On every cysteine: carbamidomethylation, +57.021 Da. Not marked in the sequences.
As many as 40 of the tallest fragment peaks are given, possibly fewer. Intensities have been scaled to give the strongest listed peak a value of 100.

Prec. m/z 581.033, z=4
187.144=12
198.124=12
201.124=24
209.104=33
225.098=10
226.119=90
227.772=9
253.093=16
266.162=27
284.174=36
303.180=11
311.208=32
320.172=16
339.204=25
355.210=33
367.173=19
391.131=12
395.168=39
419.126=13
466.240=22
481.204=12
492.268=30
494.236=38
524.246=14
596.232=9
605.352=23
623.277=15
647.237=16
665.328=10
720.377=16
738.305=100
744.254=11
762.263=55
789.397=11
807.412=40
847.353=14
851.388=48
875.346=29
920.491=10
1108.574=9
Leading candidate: AADHVEDLPGALSTLSDLHAHK + an aluminium ion in place of three protons (+23.958 Da) (site open)
Estimated probability: 90%
Runners-up: none
Matched peaks:
* 201.12 = internal LS
* 209.10 = internal HA
* 225.10 = internal DH-CO
* 226.12 = internal PGA
* 253.09 = internal DH
* 266.16 = y2-H2O
* 284.17 = y2
* 303.18 = y5^2+
* 339.20 = internal LPGA
* 355.21 = y3
* 367.17 = a4
* 395.17 = b4
* 466.24 = a5
* 492.27 = y4
* 494.24 = b5
* 605.35 = y5
* 647.24 = b6
* 720.38 = y6
* 744.25 = b7-H2O
* 762.26 = b7
* 789.40 = y7-H2O
* 807.41 = y7
* 847.35 = a8
* 875.35 = b8
* 920.49 = y8
* 1108.57 = y10

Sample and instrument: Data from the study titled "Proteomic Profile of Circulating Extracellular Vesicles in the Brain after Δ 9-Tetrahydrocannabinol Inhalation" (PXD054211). In terms of species, the sample is from Rattus norvegicus. The study asks whether inhaled delta-9-tetrahydrocannabinol (THC) changes the protein cargo of extracellular vesicles circulating in rat cerebrospinal fluid. Male and female rats received acute (single 1 h session) or chronic (14 days) aerosolized THC or vehicle; CSF from 3 rats of the same sex and treatment was pooled per sample and EVs were analysed by label-free proteomics. Recorded for this sample: strain: Wistar; material: cerebrospinal fluid extracellular vesicles; extract: size-exclusion EV isolation, RIPA lysis, tryptic digest. Protein digestion was performed with trypsin. Instrument | Q Exactive HF-X.